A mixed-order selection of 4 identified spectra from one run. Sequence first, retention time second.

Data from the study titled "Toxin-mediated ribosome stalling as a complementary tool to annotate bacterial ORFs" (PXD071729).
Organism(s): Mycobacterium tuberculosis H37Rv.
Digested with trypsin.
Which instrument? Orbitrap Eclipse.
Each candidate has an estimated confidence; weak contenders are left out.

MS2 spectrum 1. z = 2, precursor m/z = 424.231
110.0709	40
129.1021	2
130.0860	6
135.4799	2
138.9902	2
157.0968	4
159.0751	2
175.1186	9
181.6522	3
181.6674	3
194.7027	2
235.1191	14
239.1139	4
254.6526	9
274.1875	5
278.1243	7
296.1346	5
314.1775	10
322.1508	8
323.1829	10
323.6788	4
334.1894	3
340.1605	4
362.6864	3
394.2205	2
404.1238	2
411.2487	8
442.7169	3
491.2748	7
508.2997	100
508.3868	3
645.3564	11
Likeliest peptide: TTHPHVR
Match confidence: 99%
Not ruled out: nothing close
Marked peaks:
- 175.1186: y1
- 274.1875: y2
- 411.2487: y3
- 508.2997: y4
- 254.6526: y4 2+
- 645.3564: y5
- 323.1829: y5 2+
- 340.1605: b3
- 394.2205: y3-NH3
- 491.2748: y4-NH3
- 322.1508: b3-H2O
- 235.1191: int HP
- 239.1139: int TH
- 334.1894: int PHV
- 110.0709: immonium H
Recorded at 14.7 min

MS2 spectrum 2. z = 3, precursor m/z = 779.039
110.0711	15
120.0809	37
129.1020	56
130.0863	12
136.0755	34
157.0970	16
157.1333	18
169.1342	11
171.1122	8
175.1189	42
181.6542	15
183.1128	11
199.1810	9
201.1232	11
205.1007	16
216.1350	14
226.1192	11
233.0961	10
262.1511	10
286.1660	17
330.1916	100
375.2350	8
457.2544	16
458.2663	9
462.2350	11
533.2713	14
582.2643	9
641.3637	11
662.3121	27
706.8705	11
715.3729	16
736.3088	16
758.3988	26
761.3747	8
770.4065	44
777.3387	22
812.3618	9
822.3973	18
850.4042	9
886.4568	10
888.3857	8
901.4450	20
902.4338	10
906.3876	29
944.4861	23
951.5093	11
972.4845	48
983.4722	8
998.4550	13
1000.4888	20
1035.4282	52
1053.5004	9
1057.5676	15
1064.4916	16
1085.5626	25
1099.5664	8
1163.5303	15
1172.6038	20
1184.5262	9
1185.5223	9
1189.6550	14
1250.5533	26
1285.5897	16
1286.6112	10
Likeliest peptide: RLEIEEMALSKEEDEASAER
Match confidence: 99%
Not ruled out: nothing close
Marked peaks:
- 175.1189: y1
- 462.2350: y4
- 533.2713: y5
- 662.3121: y6
- 777.3387: y7
- 906.3876: y8
- 1035.4282: y9
- 1163.5303: y10
- 582.2643: y10 2+
- 1250.5533: y11
- 641.3637: b5
- 770.4065: b6
- 901.4450: b7
- 972.4845: b8
- 1085.5626: b9
- 1172.6038: b10
- 715.3729: b12 2+
- 944.4861: a8
- 1057.5676: a9
Recorded at 96.5 min

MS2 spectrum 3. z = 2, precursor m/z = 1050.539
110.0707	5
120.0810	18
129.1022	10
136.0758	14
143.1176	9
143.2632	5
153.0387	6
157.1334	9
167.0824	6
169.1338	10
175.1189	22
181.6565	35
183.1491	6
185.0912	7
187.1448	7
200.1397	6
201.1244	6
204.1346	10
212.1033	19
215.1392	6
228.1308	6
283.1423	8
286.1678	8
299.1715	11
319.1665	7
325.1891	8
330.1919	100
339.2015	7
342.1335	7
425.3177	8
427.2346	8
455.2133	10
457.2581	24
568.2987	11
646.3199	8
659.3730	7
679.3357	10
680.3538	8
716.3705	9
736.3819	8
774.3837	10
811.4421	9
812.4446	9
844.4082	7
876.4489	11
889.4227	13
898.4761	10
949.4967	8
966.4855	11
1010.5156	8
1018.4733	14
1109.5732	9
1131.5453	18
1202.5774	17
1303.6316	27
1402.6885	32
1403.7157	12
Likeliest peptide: ALNAGATVVTALEDQLWGDR
Match confidence: 99%
Not ruled out: nothing close
Marked peaks:
- 175.1189: y1
- 646.3199: y5
- 774.3837: y6
- 889.4227: y7
- 1018.4733: y8
- 1131.5453: y9
- 1202.5774: y10
- 1303.6316: y11
- 1402.6885: y12
- 299.1715: b3
- 427.2346: b5
- 157.1334: a2
Recorded at 118.9 min

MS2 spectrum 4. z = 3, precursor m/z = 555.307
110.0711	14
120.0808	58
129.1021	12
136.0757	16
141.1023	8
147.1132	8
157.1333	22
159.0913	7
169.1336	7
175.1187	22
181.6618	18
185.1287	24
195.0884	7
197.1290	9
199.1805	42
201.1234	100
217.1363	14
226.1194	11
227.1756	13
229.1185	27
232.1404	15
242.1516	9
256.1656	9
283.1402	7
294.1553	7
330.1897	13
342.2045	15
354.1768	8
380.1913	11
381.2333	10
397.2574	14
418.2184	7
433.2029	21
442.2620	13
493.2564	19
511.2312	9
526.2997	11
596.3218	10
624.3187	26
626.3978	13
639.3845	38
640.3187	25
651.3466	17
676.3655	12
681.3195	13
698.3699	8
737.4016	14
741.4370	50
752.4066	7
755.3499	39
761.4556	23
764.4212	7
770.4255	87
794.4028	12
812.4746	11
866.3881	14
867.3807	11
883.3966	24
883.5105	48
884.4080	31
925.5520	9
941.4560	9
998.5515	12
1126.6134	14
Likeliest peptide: LAQPQGAWAPFRPPK
Match confidence: 99%
Not ruled out: nothing close
Marked peaks:
- 147.1132: y1
- 741.4370: y6
- 812.4746: y7
- 998.5515: y8
- 1126.6134: y10
- 676.3655: y12 2+
- 185.1287: b2
- 129.1021: y1-H2O
- 157.1333: a2
- 120.0808: immonium F
- 159.0913: immonium W
Recorded at 92.4 min